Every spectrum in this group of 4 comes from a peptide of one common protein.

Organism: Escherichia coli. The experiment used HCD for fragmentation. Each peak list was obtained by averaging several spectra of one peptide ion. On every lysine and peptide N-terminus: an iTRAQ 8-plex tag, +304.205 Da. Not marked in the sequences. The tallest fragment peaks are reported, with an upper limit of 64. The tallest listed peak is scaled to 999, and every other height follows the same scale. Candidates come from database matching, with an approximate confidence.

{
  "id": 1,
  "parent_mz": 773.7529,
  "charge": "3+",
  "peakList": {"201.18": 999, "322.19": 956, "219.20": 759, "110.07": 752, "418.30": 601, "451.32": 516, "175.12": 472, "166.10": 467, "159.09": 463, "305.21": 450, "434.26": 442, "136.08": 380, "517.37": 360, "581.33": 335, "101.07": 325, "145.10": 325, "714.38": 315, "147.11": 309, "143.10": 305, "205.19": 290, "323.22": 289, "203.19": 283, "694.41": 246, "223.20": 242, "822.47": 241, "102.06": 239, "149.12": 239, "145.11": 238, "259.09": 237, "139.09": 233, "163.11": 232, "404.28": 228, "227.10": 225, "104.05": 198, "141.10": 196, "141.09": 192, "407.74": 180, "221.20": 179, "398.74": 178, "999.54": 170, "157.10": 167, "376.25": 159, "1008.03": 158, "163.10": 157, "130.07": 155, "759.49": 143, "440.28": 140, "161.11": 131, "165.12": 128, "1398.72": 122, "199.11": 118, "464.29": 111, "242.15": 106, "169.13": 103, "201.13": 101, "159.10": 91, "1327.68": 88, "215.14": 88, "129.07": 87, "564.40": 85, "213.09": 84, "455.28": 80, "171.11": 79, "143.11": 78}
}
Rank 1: EFIQVAEEAEKDFR
How sure: 99%
Interpreted peaks: 322.19 is y2, 175.12 is y1, 305.21 is tag ion, 434.26 is b1, 581.33 is b2, 101.07 is immonium Q, 694.41 is b3, 822.47 is b4, 102.06 is immonium E, 999.54 is b12²⁺, 1398.72 is y9, 1327.68 is y8

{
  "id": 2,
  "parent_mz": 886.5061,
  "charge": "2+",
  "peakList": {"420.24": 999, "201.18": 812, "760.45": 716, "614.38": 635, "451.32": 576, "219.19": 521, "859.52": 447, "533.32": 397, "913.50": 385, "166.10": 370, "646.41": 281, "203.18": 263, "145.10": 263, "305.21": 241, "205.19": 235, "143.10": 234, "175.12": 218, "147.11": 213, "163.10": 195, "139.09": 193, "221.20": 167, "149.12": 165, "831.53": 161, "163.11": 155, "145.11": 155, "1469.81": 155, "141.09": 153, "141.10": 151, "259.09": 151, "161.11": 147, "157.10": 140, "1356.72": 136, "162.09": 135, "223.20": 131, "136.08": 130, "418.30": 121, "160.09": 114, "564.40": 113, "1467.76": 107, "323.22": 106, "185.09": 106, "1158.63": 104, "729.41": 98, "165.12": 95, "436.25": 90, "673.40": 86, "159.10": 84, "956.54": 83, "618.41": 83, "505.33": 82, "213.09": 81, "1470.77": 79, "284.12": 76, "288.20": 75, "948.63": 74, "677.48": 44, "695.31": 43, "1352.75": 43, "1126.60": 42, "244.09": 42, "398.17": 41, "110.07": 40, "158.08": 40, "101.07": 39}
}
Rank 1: DLLNVPSN(deam)YK
How sure: 99%
Interpreted peaks: 420.24 is b1, 760.45 is b4, 614.38 is y2, 451.32 is y1, 859.52 is b5, 533.32 is b2, 913.50 is y5, 646.41 is b3, 305.21 is tag ion, 831.53 is a5, 157.10 is internal-PS-CO, 136.08 is immonium Y, 185.09 is internal-PS, 1158.63 is b8, 729.41 is y3, 618.41 is a3, 505.33 is a2, 1352.75 is y9, 1126.60 is y7

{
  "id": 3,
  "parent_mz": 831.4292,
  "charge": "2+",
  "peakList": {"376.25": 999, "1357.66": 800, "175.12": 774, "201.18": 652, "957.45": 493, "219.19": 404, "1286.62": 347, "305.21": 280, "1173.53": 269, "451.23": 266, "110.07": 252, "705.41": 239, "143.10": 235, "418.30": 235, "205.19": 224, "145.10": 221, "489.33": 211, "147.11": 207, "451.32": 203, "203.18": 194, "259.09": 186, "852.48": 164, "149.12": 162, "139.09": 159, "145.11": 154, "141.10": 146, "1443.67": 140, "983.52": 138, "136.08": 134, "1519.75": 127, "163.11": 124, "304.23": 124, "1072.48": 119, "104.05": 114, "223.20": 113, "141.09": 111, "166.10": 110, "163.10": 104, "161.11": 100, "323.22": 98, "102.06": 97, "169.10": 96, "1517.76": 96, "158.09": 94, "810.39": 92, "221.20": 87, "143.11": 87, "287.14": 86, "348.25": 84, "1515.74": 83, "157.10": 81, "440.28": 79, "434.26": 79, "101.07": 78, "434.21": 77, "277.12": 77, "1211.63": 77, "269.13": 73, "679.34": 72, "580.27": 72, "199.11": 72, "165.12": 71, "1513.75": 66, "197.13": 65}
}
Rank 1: ALTDFMVEFER
How sure: 99%
Interpreted peaks: 376.25 is b1, 175.12 is y1, 957.45 is y7, 1286.62 is y10, 305.21 is tag ion, 1173.53 is y9, 451.23 is y3, 705.41 is b4, 489.33 is b2, 852.48 is b5, 983.52 is b6, 1072.48 is y8, 104.05 is immonium M, 102.06 is immonium E, 158.09 is y1-NH3, 810.39 is y6, 287.14 is y2-NH3, 348.25 is a1, 434.21 is y3-NH3, 1211.63 is b8, 679.34 is y5, 580.27 is y4

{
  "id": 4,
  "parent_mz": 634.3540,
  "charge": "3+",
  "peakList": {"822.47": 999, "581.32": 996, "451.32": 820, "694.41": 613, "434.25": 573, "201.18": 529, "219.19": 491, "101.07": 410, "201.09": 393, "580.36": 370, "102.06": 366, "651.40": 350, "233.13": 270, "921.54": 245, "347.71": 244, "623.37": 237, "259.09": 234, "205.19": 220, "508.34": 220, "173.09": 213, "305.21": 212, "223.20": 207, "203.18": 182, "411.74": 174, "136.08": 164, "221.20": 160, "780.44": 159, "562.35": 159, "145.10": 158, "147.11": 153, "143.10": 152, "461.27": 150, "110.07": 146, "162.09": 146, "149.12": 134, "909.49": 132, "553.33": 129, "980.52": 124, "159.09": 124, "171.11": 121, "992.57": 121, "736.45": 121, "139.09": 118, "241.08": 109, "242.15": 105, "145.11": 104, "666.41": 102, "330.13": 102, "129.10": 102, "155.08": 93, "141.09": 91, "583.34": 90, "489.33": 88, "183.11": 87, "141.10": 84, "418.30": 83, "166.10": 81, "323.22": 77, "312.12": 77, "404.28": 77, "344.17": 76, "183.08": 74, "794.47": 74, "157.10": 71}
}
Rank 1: EFIQVAEEAEK
How sure: 99%
Interpreted peaks: 822.47 is b4, 581.32 is b2, 451.32 is y1, 694.41 is b3, 434.25 is b1, 101.07 is immonium Q, 201.09 is internal-AE, 580.36 is y2, 102.06 is immonium E, 651.40 is y3, 921.54 is b5, 259.09 is internal-EE, 173.09 is internal-AE-CO, 305.21 is tag ion, 780.44 is y4, 562.35 is y2-H2O, 909.49 is y5, 553.33 is a2, 980.52 is y6, 171.11 is internal-VA, 992.57 is b6, 241.08 is internal-EE-H2O, 242.15 is internal-IQ, 666.41 is a3, 330.13 is internal-AEE, 312.12 is internal-AEE-H2O, 183.08 is internal-AE-H2O, 794.47 is a4

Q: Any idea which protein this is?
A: Phosphoserine aminotransferase (serC, P23721).

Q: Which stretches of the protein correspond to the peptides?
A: EFIQVAEEAEK (45-55), EFIQVAEEAEKDFR (45-58), DLLNVPSNYK (59-68), ALTDFMVEFER (349-359).

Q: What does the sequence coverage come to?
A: Coverage by residue: 35 of 362 (10%).